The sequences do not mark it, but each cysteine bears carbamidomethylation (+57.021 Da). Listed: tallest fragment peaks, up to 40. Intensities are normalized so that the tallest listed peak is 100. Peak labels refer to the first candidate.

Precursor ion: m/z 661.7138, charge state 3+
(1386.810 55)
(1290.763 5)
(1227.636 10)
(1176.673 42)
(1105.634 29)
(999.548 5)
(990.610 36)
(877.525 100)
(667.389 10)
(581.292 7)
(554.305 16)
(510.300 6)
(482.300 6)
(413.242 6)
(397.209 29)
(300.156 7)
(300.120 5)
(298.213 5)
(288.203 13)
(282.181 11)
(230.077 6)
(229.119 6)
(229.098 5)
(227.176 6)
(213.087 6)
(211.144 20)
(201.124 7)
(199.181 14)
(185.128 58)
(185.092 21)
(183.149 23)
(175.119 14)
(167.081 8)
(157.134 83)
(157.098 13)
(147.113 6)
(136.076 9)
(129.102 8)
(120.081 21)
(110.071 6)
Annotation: {"110.07": "imm H", "157.10": "internal PS-CO", "157.13": "a2", "167.08": "internal PS-H2O", "175.12": "y1", "183.15": "internal PL-CO", "185.09": "internal PS", "185.13": "b2", "199.18": "internal LL-CO", "201.12": "internal LD-CO", "211.14": "internal PL", "213.09": "internal DP", "227.18": "internal LL", "229.12": "internal LD", "282.18": "internal PLA", "288.20": "y2", "298.21": "b3", "300.12": "internal DPS", "300.16": "internal LAD", "397.21": "internal PLAD", "413.24": "b4", "554.31": "y4", "581.29": "internal PSPLAD", "667.39": "y5", "877.53": "y7", "990.61": "y8", "1105.63": "y9", "1176.67": "y10", "1386.81": "y12"}
Best match: ALLDPSPLADLPLLHELR (prob. 0.99)
Modifications: none
Chemical formula: C91H151N23O26
Error: -0.2 ppm
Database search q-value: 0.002

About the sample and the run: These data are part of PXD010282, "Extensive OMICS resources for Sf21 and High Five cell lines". Species listed for the study: Spodoptera frugiperda and Trichoplusia ni. Sample conditions: strain: Sf21; material: cells; extract: tryptic peptides, high pH reversed-phase prefractionated; method: MaxQuant Andromeda peak list, HCD FTMS. Enzymatic digestion was performed using trypsin. The software merged each recognised isotope cluster into one peak at charge 1.